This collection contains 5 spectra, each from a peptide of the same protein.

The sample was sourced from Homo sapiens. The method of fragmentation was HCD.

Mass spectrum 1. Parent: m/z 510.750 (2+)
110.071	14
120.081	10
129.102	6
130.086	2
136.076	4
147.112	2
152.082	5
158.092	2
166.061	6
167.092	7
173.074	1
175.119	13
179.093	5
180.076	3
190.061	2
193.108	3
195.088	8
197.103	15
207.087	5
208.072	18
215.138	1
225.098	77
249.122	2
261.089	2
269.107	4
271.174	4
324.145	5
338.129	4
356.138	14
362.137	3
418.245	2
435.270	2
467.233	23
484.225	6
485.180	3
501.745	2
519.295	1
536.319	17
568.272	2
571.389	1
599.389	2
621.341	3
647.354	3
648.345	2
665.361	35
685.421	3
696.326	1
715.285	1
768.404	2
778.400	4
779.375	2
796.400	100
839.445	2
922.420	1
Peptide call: SHMETFLR, probability 0.99
Identified fragments: imm(H) at 110.07 | imm(F) at 120.08 | y1-NH3 at 158.09 | y1 at 175.12 | a2 at 197.10 | b2-H2O at 207.09 | b2 at 225.10 | int. TF at 249.12 | int. ME at 261.09 | int. HM at 269.11 | y2-NH3 at 271.17 | b3-H2O at 338.13 | b3 at 356.14 | int. MET at 362.14 | y3-NH3 at 418.25 | y3 at 435.27 | y7^2 at 467.23 | b4 at 485.18 | precursor-H2O^2 at 501.75 | y4-NH3 at 519.30 | y4 at 536.32 | y5-H2O at 647.35 | y5 at 665.36 | b6-H2O at 715.29 | y6-NH3 at 779.38 | y6 at 796.40

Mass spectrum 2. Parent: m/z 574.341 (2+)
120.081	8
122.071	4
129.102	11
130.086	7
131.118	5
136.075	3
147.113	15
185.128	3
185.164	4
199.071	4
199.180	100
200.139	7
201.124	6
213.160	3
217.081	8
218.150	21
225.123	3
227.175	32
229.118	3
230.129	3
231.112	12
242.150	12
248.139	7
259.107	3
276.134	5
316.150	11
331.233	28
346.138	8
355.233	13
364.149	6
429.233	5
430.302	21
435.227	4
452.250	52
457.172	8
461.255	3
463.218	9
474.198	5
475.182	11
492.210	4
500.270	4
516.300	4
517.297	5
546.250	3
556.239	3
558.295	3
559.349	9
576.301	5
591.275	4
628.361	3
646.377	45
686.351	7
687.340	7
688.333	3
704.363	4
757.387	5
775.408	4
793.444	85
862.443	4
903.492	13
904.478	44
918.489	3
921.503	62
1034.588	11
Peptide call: LLQFSEVLAK, probability 0.99
Identified fragments: imm(F) at 120.08 | y1-H2O at 129.10 | y1-NH3 at 130.09 | y1 at 147.11 | int. LA at 185.13 | int. VL-CO at 185.16 | int. SE-H2O at 199.07 | a2 at 199.18 | y2-H2O at 200.14 | y2-NH3 at 201.12 | int. VL at 213.16 | int. SE at 217.08 | y2 at 218.15 | b2 at 227.18 | int. EV at 229.12 | int. LQ at 242.15 | int. QF-CO at 248.14 | int. QF at 276.13 | int. SEV at 316.15 | y3 at 331.23 | int. FSE-H2O at 346.14 | b3 at 355.23 | int. FSE at 364.15 | int. SEVL at 429.23 | y4 at 430.30 | y8-H2O^2 at 452.25 | y8^2 at 461.26 | int. FSEV at 463.22 | int. QFSE at 492.21 | y5 at 559.35 | y6-H2O at 628.36 | y6 at 646.38 | y7 at 793.44 | y8-H2O at 903.49 | y8-NH3 at 904.48 | y8 at 921.50 | y9 at 1034.59

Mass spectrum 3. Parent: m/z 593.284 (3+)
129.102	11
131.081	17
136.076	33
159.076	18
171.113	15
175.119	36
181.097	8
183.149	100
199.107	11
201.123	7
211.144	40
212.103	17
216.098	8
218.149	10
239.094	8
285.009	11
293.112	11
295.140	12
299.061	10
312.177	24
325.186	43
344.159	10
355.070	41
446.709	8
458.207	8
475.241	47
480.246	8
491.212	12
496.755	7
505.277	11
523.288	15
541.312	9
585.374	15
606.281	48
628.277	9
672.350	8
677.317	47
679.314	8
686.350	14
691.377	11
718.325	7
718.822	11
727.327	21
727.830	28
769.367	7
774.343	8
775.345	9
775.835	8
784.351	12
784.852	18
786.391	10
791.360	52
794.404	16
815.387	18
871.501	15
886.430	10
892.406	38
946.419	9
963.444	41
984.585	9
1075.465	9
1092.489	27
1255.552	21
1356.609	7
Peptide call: PINPTYEATNAMYHR, probability 0.99
Identified fragments: imm(Y) at 136.08 | int. PT-CO at 171.11 | y1 at 175.12 | int. PT-H2O at 181.10 | a2 at 183.15 | int. PT at 199.11 | b2 at 211.14 | int. NP at 212.10 | int. TN at 216.10 | int. YE at 293.11 | y2 at 312.18 | b3 at 325.19 | y7^2 at 446.71 | y3 at 475.24 | int. PTYE at 491.21 | b5-H2O at 505.28 | b5 at 523.29 | y4 at 606.28 | y10^2 at 628.28 | y5 at 677.32 | b6 at 686.35 | y12-H2O^2 at 718.33 | y12-NH3^2 at 718.82 | y12^2 at 727.33 | y12^2+i at 727.83 | y13-H2O^2 at 775.35 | y13-NH3^2 at 775.84 | y13^2 at 784.35 | y13^2+i at 784.85 | y6 at 791.36 | b7 at 815.39 | b8 at 886.43 | y7 at 892.41 | y8-NH3 at 946.42 | y8 at 963.44 | y9-NH3 at 1075.47 | y9 at 1092.49 | y10 at 1255.55 | y11 at 1356.61

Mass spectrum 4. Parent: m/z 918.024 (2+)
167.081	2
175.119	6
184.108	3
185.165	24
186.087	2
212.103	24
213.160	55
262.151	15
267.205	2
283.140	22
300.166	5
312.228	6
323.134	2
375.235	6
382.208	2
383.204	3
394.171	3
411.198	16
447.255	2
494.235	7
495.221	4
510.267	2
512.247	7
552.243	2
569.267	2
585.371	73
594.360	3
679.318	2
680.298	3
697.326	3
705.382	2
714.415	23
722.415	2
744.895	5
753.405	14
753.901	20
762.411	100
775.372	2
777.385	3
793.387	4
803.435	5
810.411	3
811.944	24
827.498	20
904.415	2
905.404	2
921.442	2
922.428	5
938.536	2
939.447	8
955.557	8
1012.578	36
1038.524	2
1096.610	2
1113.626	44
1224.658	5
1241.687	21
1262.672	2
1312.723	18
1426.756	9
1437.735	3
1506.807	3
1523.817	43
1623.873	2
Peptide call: LVVPNAQTGQLEPLLSR, probability 0.99
Identified fragments: y1 at 175.12 | int. PN-CO at 184.11 | a2 at 185.17 | int. NA at 186.09 | int. PN at 212.10 | b2 at 213.16 | y2 at 262.15 | int. PNA at 283.14 | b3 at 312.23 | y3 at 375.24 | int. VPNA at 382.21 | int. PNAQ at 411.20 | int. PNAQT at 512.25 | int. PNAQTG at 569.27 | y5 at 585.37 | b6 at 594.36 | y6 at 714.42 | b7 at 722.42 | y14-H2O^2 at 753.41 | y14-NH3^2 at 753.90 | y14^2 at 762.41 | y15-NH3^2 at 803.44 | y15^2 at 811.94 | y7 at 827.50 | y8-NH3 at 938.54 | y8 at 955.56 | y9 at 1012.58 | y10 at 1113.63 | y11-NH3 at 1224.66 | y11 at 1241.69 | y12 at 1312.72 | y13 at 1426.76 | y14 at 1523.82

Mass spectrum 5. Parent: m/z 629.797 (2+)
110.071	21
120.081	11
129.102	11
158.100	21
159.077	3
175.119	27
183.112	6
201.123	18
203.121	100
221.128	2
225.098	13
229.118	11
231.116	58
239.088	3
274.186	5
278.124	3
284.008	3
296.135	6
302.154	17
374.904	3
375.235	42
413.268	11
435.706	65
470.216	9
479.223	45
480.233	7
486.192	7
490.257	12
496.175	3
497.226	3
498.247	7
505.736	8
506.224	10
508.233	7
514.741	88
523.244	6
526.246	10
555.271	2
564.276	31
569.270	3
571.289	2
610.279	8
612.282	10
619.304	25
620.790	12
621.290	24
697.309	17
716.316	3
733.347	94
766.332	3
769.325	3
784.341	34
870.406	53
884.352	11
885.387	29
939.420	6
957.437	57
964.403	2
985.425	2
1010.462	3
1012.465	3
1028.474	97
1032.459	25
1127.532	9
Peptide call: MVASHNEDTVR, probability 0.99
Identified fragments: imm(H) at 110.07 | int. AS at 159.08 | y1 at 175.12 | int. TV-H2O at 183.11 | int. TV at 201.12 | a2 at 203.12 | int. SH at 225.10 | b2 at 231.12 | y2 at 274.19 | int. ASH-H2O at 278.12 | int. ASH at 296.14 | b3 at 302.15 | y3 at 375.24 | y7^2 at 435.71 | y8-H2O^2 at 470.22 | y8^2 at 479.22 | y4 at 490.26 | int. HNED at 496.18 | a5 at 498.25 | y9-H2O^2 at 505.74 | y9-NH3^2 at 506.22 | b5-H2O at 508.23 | y9^2 at 514.74 | b5 at 526.25 | y10-H2O^2 at 555.27 | y10^2 at 564.28 | y5 at 619.30 | precursor-H2O^2 at 620.79 | y6-NH3 at 716.32 | y6 at 733.35 | b7 at 769.33 | y7 at 870.41 | b8 at 884.35 | y8-H2O at 939.42 | y8 at 957.44 | y9-H2O at 1010.46 | y9 at 1028.47 | y10 at 1127.53

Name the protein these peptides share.
Proline dehydrogenase 1, mitochondrial (PRODH, O43272).

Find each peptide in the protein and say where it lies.
SHMETFLR (210-217), LLQFSEVLAK (244-253), LVVPNAQTGQLEPLLSR (331-347), PINPTYEATNAMYHR (462-476), MVASHNEDTVR (494-504).

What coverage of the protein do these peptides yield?
61 of its 600 residues (10%).